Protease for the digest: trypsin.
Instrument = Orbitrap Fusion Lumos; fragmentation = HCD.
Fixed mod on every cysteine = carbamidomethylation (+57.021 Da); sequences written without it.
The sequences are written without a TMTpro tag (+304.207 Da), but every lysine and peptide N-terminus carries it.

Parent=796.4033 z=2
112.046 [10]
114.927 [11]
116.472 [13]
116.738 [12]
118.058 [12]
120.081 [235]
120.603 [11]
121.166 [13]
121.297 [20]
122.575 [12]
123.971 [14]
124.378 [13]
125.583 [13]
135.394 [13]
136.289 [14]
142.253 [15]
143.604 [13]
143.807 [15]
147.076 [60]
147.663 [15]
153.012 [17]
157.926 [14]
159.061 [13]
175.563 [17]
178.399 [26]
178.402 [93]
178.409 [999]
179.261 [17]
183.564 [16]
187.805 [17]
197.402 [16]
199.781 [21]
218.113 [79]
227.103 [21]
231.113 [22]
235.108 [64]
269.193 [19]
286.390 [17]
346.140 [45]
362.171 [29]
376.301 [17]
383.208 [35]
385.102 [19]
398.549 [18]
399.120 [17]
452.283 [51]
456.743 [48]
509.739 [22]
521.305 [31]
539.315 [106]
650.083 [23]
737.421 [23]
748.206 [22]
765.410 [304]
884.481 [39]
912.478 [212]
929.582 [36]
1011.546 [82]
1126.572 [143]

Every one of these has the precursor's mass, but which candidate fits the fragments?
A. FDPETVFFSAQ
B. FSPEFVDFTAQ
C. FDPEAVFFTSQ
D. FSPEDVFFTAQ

B

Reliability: very high
Peak assignments: imm. F = 120.081, y1 = 147.076, y2 = 218.113, int. FVD = 362.171, b1 = 452.283, b2-H2O = 521.305, b2 = 539.315, b4 = 765.410, a5 = 884.481, b5 = 912.478, b6 = 1011.546, b7 = 1126.572